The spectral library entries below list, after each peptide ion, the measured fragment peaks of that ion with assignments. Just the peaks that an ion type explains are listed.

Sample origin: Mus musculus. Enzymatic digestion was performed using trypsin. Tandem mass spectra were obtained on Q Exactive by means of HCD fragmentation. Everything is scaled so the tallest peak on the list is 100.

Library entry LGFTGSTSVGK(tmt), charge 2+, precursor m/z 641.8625
MZ:120.081, int:100, id:imm(F)
MZ:143.117, int:3, id:a2
MZ:159.076, int:8, id:internal TG
MZ:171.076, int:5, id:internal ST-H2O
MZ:171.112, int:10, id:b2
MZ:177.102, int:7, id:internal GF-CO
MZ:187.107, int:3, id:internal SV
MZ:189.086, int:3, id:internal ST
MZ:205.097, int:7, id:internal GF
MZ:221.128, int:7, id:internal FT-CO
MZ:228.097, int:7, id:internal TGS-H2O
MZ:230.170, int:33, id:whole tag
MZ:231.112, int:6, id:internal FT-H2O
MZ:246.108, int:4, id:internal TGS
MZ:249.123, int:9, id:internal FT
MZ:288.133, int:10, id:internal GFT-H2O
MZ:306.144, int:12, id:internal GFT
MZ:318.180, int:5, id:b3
MZ:363.166, int:3, id:internal GFTG
MZ:376.275, int:23, id:y1
MZ:433.296, int:100, id:y2
MZ:458.239, int:3, id:b5-H2O
MZ:476.248, int:3, id:b5
MZ:532.364, int:33, id:y3
MZ:619.396, int:44, id:y4
MZ:720.443, int:27, id:y5
MZ:807.476, int:17, id:y6
MZ:846.486, int:4, id:y7-H2O
MZ:864.497, int:30, id:y7
MZ:965.545, int:11, id:y8
P(correct): 99%

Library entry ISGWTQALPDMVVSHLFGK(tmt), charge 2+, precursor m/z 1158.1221
MZ:101.071, int:14, id:imm(Q)
MZ:110.071, int:25, id:imm(H)
MZ:120.081, int:32, id:imm(F)
MZ:159.091, int:85, id:imm(W)
MZ:200.102, int:19, id:internal QA
MZ:201.123, int:13, id:b2
MZ:213.086, int:30, id:internal PD
MZ:216.112, int:19, id:internal GW-CO
MZ:225.098, int:17, id:internal SH
MZ:230.113, int:50, id:internal TQ
MZ:230.170, int:80, id:whole tag
MZ:240.133, int:19, id:b3-H2O
MZ:244.107, int:24, id:internal GW
MZ:258.144, int:11, id:b3
MZ:283.142, int:12, id:internal TQA-H2O
MZ:301.150, int:55, id:internal TQA
MZ:313.186, int:17, id:internal QAL
MZ:331.139, int:24, id:internal SGW
MZ:338.182, int:17, id:internal SHL
MZ:344.126, int:37, id:internal PDM
MZ:376.275, int:51, id:y1
MZ:432.186, int:15, id:internal SGWT
MZ:433.296, int:71, id:y2
MZ:443.194, int:31, id:internal PDMV
MZ:580.364, int:100, id:y3
MZ:693.447, int:69, id:y4
MZ:726.355, int:13, id:b7-H2O
MZ:744.365, int:16, id:b7
MZ:830.506, int:49, id:y5
MZ:917.538, int:67, id:y6
MZ:1016.606, int:31, id:y7
MZ:1115.675, int:13, id:y8
MZ:1246.716, int:17, id:y9
MZ:1458.794, int:63, id:y11
MZ:1459.796, int:81, id:y11 isotope
P(correct): 99%

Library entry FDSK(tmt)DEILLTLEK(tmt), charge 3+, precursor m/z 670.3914
MZ:102.055, int:8, id:imm(E)
MZ:120.081, int:76, id:imm(F)
MZ:187.144, int:20, id:internal LT-CO
MZ:197.128, int:9, id:internal LT-H2O
MZ:199.180, int:16, id:internal IL-CO
MZ:215.139, int:14, id:internal LT
MZ:227.175, int:11, id:internal IL
MZ:230.170, int:100, id:whole tag
MZ:243.133, int:6, id:internal EI
MZ:245.076, int:12, id:internal DE
MZ:263.102, int:7, id:b2
MZ:358.160, int:5, id:internal DEI
MZ:376.275, int:85, id:y1
MZ:445.295, int:8, id:internal SK(tmt)
MZ:487.307, int:7, id:y2-H2O
MZ:505.317, int:64, id:y2
MZ:560.322, int:16, id:internal DSK(tmt)
MZ:602.332, int:6, id:internal K(tmt)DE
MZ:618.401, int:40, id:y3
MZ:675.349, int:10, id:internal DSK(tmt)D
MZ:689.367, int:17, id:internal SK(tmt)DE
MZ:707.390, int:7, id:b4
MZ:719.448, int:56, id:y4
MZ:822.417, int:14, id:b5
MZ:832.532, int:23, id:y5
MZ:923.465, int:10, id:a6
MZ:945.618, int:11, id:y6
MZ:951.460, int:30, id:b6
MZ:1064.545, int:14, id:b7
MZ:1177.628, int:6, id:b8
P(correct): 99%

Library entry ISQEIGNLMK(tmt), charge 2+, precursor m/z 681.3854
MZ:101.071, int:51, id:imm(Q)
MZ:172.071, int:8, id:internal GN
MZ:173.128, int:8, id:a2
MZ:183.112, int:7, id:b2-H2O
MZ:198.087, int:8, id:internal SQ-H2O
MZ:201.123, int:10, id:b2
MZ:215.139, int:8, id:internal EI-CO
MZ:216.097, int:35, id:internal SQ
MZ:230.113, int:10, id:internal QE-CO
MZ:230.170, int:89, id:whole tag
MZ:240.097, int:11, id:internal QE-H2O
MZ:243.133, int:7, id:internal EI
MZ:258.108, int:29, id:internal QE
MZ:285.155, int:14, id:internal IGN
MZ:311.171, int:19, id:b3-H2O
MZ:327.129, int:5, id:internal SQE-H2O
MZ:329.181, int:7, id:b3
MZ:345.140, int:40, id:internal SQE
MZ:371.191, int:5, id:internal QEI
MZ:376.275, int:94, id:y1
MZ:430.228, int:9, id:a4
MZ:440.212, int:5, id:b4-H2O
MZ:441.196, int:5, id:b4-NH3
MZ:458.223, int:23, id:b4
MZ:507.315, int:83, id:y2
MZ:620.399, int:31, id:y3
MZ:734.441, int:21, id:y4
MZ:774.431, int:7, id:y5-NH3
MZ:791.463, int:100, id:y5
MZ:904.546, int:30, id:y6
MZ:1033.592, int:13, id:y7
P(correct): 99%